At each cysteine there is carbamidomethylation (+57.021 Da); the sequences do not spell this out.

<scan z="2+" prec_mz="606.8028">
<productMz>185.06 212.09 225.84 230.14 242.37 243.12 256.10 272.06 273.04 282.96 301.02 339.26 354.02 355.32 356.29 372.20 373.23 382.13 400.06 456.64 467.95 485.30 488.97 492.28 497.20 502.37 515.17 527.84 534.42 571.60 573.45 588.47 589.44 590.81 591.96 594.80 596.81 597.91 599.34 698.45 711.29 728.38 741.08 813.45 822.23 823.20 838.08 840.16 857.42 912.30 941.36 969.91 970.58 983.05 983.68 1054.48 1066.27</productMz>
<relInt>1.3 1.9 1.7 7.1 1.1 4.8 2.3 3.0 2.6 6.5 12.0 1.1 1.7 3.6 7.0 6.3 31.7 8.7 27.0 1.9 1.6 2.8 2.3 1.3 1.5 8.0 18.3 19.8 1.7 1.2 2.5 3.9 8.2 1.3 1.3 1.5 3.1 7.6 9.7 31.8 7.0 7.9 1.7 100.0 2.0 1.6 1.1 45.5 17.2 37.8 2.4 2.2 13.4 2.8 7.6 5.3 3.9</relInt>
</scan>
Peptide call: SAAAVDPVEPEK
P(correct): 99%
Chemical formula: C52H85N13O20 | Calculated monoisotopic mass: 1211.6034 Da | Mass error: -10.2 ppm | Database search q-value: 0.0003 | Protein: hydroxyacylglutathione hydrolase (Os03g0332400, B9F8A3) | Residues: 24-35 | Protein's organism: Oryza sativa
Matched peaks: b3 at 230.14, b4-H2O at 282.96, b4 at 301.02, a5 at 372.20, y3 at 373.23, b5-H2O at 382.13, b5 at 400.06, y4-NH3 at 485.30, y4 at 502.37, b6 at 515.17, y10 2+ at 527.84, precursor-H2O 2+ at 597.91, y6 at 698.45, b8 at 711.29, y7 at 813.45, b9 at 840.16, y8 at 912.30, y10 at 1054.48, b11 at 1066.27

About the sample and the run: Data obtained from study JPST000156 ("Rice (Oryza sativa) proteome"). Sampled organism(s): Oryza sativa. The sample: material: undifferentiated cultured cells; extract: tryptic digest; fraction: IEF fraction 1. Protease used: trypsin. Instrument | LTQ Orbitrap. Fragment masses are of low resolution, good to about 0.5 m/z.